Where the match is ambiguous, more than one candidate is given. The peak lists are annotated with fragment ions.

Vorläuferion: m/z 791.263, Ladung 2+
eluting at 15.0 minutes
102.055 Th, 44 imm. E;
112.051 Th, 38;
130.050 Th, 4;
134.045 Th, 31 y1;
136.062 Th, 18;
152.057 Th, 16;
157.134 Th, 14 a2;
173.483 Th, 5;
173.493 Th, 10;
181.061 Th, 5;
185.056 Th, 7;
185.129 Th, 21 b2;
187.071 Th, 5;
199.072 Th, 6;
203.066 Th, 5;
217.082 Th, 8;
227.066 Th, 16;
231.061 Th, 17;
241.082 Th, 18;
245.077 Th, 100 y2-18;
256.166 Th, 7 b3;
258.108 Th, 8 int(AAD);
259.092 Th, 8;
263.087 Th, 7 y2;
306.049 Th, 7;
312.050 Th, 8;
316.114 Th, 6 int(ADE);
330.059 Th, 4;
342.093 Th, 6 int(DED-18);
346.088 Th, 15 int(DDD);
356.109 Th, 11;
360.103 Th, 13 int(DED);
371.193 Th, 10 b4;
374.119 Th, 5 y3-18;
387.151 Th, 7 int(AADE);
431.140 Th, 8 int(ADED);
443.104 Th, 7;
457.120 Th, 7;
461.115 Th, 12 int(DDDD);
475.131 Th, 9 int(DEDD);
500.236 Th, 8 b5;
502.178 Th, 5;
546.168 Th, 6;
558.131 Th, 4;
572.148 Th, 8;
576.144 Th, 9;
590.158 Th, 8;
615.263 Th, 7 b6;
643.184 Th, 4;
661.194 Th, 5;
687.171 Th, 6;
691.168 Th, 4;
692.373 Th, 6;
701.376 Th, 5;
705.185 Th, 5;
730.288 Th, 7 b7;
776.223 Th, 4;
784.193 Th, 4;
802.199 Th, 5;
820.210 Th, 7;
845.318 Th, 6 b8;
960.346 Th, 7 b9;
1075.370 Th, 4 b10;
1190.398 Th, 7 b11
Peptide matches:
1) LAADEDDDDDDEED (confidence 99%)
Modifications: none
Chemical formula: C59H84N14O37
Intensity explained: 53%
Protein: Nucleophosmin (NPM1, P06748)
Location: 158-171
Organism: Homo sapiens
Specificity: one end was not made by the enzyme
Stretches of unproven order: L1-A2

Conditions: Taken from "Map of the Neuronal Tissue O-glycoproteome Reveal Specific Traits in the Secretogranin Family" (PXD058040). This sample is of Homo sapiens origin. The study maps GalNAc-type O-glycosylation and glycosaminoglycan (GAG) attachment sites on neuronal proteins. These runs analyse GAG-glycopeptides from the secretome of wild-type SH-SY5Y neuroblastoma cells, used to identify GAG attachment sites, for example on Chromogranin A. Sample conditions: strain: SH-SY5Y; material: conditioned culture medium (secretome); genotype: wild type; medium: serum-free RPMI. Protease for the digest: trypsin. Mass spectrometer Orbitrap Fusion, fragmentation HCD.